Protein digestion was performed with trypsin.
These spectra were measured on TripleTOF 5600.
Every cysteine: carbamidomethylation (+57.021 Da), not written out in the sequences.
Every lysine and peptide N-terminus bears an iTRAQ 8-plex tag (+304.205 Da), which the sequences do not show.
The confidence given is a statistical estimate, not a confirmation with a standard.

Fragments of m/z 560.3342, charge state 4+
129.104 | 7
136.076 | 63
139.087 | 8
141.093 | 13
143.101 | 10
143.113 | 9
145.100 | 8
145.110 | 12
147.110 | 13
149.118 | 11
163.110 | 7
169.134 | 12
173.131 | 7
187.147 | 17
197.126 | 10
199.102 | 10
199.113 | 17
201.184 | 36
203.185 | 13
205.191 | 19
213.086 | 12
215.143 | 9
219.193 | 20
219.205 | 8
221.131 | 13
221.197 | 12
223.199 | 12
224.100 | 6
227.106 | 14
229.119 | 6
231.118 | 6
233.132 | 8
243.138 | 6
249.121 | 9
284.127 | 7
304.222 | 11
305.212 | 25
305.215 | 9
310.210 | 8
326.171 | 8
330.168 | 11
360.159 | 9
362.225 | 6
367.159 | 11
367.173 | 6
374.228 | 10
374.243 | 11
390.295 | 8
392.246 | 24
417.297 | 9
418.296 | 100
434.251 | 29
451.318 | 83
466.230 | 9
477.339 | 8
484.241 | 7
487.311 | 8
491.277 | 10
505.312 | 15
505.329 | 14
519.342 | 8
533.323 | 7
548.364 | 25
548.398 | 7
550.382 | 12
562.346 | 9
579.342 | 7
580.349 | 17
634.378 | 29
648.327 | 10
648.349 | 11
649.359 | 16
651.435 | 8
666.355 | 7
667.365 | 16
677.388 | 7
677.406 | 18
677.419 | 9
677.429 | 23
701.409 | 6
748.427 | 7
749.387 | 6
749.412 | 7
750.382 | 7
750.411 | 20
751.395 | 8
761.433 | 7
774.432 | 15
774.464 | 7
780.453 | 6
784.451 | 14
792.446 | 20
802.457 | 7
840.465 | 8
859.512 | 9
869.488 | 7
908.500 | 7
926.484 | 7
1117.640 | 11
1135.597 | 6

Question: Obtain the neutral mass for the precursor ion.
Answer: 2237.308 Da, the result of (m/z minus 1.00728) times 4.

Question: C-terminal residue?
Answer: Lysine (K)

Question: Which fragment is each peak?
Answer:
451.318,y1
550.382,y2
651.435,y3
562.346,y7²⁺
418.296,b1
701.409,b4
802.457,b5
374.243,y4-NH3²⁺
784.451,b5-H2O
390.295,a1
774.464,a5
305.212,intact tag

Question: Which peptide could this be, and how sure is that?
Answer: {"IPEGTVLTLDMLTVK": "confident, 99%"}

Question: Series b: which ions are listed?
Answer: b1, b4 and b5.

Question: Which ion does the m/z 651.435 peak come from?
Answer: What appears at m/z 651.435 is y3, namely the last 3 residues (TVK), charge 1+.

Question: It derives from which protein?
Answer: AFP-like domain-containing protein (NANS, A0ABI7WSV0), residues 301 to 315.

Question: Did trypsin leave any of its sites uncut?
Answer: None.